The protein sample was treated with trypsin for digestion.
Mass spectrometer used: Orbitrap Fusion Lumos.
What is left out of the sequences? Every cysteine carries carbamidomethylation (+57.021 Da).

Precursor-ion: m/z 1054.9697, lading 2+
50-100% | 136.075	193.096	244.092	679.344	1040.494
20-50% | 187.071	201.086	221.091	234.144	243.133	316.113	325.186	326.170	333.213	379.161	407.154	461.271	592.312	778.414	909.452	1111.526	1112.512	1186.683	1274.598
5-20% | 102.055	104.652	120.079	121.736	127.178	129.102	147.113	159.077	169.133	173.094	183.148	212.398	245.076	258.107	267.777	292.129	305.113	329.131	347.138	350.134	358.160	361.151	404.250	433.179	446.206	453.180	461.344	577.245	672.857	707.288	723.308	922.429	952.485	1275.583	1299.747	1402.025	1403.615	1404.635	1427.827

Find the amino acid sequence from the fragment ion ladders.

The precursor ion (m/z 1054.9697, charge 2+) has a neutral mass of 2107.925 Da.

The y ions, taken from the C-terminus, build up from water plus a proton (19.018):
y1 147.113: +128.095 = K
y2 234.144: +87.031 = S
y3 333.213: +99.069 = V
y4 404.250: +71.037 = A
y5 461.271: +57.021 = G
y6 592.312: +131.041 = M
y7 679.344: +87.032 = S
y8 778.414: +99.070 = V
y9 909.452: +131.038 = M
y10 1040.494: +131.042 = M
y11 1111.526: +71.032 = A
y12 1274.598: +163.072 = Y
Between the last y ion and the whole peptide (MH+): 834.33 = an unread stretch

b series, reading in from the N-terminus, initial value a proton (1.007):
b? 187.071: +186.064 = tentatively W, or A + D, or E + G, order unknown
b? 244.092: +57.021 = G
b? 407.154: +163.062 = Y

Between the cleavages of b 407.154 and y 1274.598, by the precursor mass: 428.19 = an unread stretch

Result: [gap 186.064]GY[gap 428.19]YAMMVSMGAVSK, incomplete where a mass is shown.

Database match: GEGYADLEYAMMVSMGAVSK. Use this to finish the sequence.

The gap of 186.064 is GE, calculated 186.064.
The gap of 428.19 is ADLE, calculated 428.191.
Peptide mass: 2107.926 Da (calculated).

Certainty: secure, 99%
Peak identities: 102.06 = Imm-E | 129.10 = y1-H2O+ | 136.08 = Imm-Y | 147.11 = y1+ | 159.08 = a2+ | 187.07 = b2+ | 193.10 = internal GY-CO | 221.09 = internal GY | 234.14 = y2+ | 243.13 = internal LE | 244.09 = b3+ | 292.13 = internal GYA | 333.21 = y3+ | 347.14 = internal SMGA | 350.13 = internal EGY | 358.16 = internal DLE | 379.16 = a4+ | 404.25 = y4+ | 407.15 = b4+ | 461.27 = y5+ | 592.31 = y6+ | 679.34 = y7+ | 778.41 = y8+ | 909.45 = y9+ | 1040.49 = y10+ | 1111.53 = y11+ | 1274.60 = y12+